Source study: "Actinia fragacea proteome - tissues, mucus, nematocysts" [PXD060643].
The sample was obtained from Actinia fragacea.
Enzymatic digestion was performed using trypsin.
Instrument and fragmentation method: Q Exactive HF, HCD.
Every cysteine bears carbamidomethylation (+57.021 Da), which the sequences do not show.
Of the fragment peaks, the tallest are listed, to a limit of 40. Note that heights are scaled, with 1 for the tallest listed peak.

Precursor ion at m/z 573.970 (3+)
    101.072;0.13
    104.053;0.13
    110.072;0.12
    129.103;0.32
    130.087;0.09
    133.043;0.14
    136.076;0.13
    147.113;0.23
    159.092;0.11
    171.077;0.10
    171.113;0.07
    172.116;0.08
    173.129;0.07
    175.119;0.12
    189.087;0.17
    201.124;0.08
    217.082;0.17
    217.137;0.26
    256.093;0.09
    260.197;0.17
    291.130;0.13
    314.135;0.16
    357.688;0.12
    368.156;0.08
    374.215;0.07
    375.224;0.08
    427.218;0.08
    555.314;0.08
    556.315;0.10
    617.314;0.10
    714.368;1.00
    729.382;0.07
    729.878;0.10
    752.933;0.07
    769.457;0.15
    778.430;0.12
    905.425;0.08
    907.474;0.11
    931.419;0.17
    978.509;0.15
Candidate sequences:
  MLQQQLAESDSTLKK - 0.90
PTMs: none
Formula: C72H126N20O26S
Bond coverage: 4 of 14
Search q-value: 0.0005
Observed mass: 1718.888 Da
Fragment matches: y1 147.11; y7 778.43; y8 907.47; y9 978.51; y1-H2O 129.10; y1-NH3 130.09; y13-H2O++ 729.38; y13-NH3++ 729.88; a2 217.14; imm. Q 101.07; imm. M 104.05